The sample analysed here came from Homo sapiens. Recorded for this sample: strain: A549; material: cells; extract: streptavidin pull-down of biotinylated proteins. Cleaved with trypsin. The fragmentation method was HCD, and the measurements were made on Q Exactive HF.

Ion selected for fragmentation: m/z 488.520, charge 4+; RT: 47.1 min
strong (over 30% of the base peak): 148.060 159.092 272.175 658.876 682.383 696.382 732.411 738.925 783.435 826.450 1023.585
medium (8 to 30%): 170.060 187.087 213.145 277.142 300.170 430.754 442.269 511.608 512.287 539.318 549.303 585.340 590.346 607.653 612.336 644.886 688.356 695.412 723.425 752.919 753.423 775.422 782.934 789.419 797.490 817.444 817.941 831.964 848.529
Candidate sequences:
1. LWSTFHRPELVRPALE: near certain, 99%
Chemical formula: C91H139N25O23
Calculated mass: 1950.0476 Da
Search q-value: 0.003
Protein's organism: Homo sapiens
Neutral mass: 1950.051 Da
Residues the ladder does not order: L1-W2, P8-E9, L10-V11, R12-L15
Marked peaks: 148.060 is y(1), 585.340 is y(5), 797.490 is y(7), 1023.585 is y(9), 590.346 is y(10)^2, 658.876 is y(11)^2, 732.411 is y(12)^2, 782.934 is y(13)^2, 826.450 is y(14)^2, 300.170 is b(2), 817.444 is y(14)-H2O^2, 817.941 is y(14)-NH3^2, 752.919 is b(12)-H2O^2, 272.175 is a(2), 159.092 is immonium W, 753.423 is b(12)-H2O^2 M+1, 783.435 is y(13)^2 M+1